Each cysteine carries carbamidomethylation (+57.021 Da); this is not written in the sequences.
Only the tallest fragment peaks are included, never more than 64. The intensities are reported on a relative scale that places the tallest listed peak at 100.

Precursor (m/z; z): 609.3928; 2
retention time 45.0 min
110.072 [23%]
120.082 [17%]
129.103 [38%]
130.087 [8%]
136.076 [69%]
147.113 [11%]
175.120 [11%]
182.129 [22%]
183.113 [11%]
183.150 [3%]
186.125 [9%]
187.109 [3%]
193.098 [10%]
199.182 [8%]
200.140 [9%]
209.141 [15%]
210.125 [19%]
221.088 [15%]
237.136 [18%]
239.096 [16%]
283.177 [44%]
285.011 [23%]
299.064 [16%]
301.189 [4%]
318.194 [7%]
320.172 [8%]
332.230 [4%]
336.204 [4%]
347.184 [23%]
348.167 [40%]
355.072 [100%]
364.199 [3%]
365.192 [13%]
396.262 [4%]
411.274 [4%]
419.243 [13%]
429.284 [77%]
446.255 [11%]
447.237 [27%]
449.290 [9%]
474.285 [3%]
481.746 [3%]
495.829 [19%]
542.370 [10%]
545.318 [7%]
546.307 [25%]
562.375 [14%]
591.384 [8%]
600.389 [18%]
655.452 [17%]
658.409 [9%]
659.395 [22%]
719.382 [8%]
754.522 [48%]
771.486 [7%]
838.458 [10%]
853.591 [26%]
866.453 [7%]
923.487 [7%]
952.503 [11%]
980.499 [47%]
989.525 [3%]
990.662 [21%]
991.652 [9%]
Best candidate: QVHVVLLPGKK (confidence 0.99)
Modified residues: none | Share of listed intensity explained: 56% | Backbone bonds with an ion: 8 of 10 | Source protein: Synaptotagmin-16 (SYT16, Q17RD7) | Position in protein: 389-399 | Taxon: Homo sapiens | Observed mass: 1216.771 Da | Order not fixed by the main ion series: Q1-V2, G9-K10
Matched peaks:
110.072 [23%] imm H
120.082 [17%] unknown
129.103 [38%] y1-H2O
130.087 [8%] y1-NH3
136.076 [69%] unknown
147.113 [11%] y1
175.120 [11%] unknown
182.129 [22%] unknown
183.113 [11%] unknown
183.150 [3%] unknown
186.125 [9%] int(GK)
187.109 [3%] unknown
193.098 [10%] unknown
199.182 [8%] unknown
200.140 [9%] a2
209.141 [15%] int(VH-CO)
210.125 [19%] b2-H2O
221.088 [15%] unknown
237.136 [18%] int(VH)
239.096 [16%] unknown
283.177 [44%] int(PGK)
285.011 [23%] unknown
299.064 [16%] unknown
301.189 [4%] unknown
318.194 [7%] unknown
320.172 [8%] unknown
332.230 [4%] y3
336.204 [4%] int(VHV)
347.184 [23%] b3-H2O
348.167 [40%] b3-NH3
355.072 [100%] unknown
364.199 [3%] unknown
365.192 [13%] b3
396.262 [4%] int(LPGK)
411.274 [4%] y4-H2O
419.243 [13%] unknown
429.284 [77%] y4
446.255 [11%] b4-H2O
447.237 [27%] b4-NH3
449.290 [9%] int(HVVL)
474.285 [3%] unknown
481.746 [3%] unknown
495.829 [19%] y9++
542.370 [10%] y5
545.318 [7%] b5-H2O
546.307 [25%] b5-NH3
562.375 [14%] unknown
591.384 [8%] unknown
600.389 [18%] precursor-H2O++
655.452 [17%] y6
658.409 [9%] b6-H2O
659.395 [22%] b6-NH3
719.382 [8%] unknown
754.522 [48%] y7
771.486 [7%] b7-H2O
838.458 [10%] unknown
853.591 [26%] y8
866.453 [7%] unknown
923.487 [7%] unknown
952.503 [11%] unknown
980.499 [47%] unknown
989.525 [3%] unknown
990.662 [21%] y9
991.652 [9%] unknown

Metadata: The sample comes from Homo sapiens. These are HCD spectra.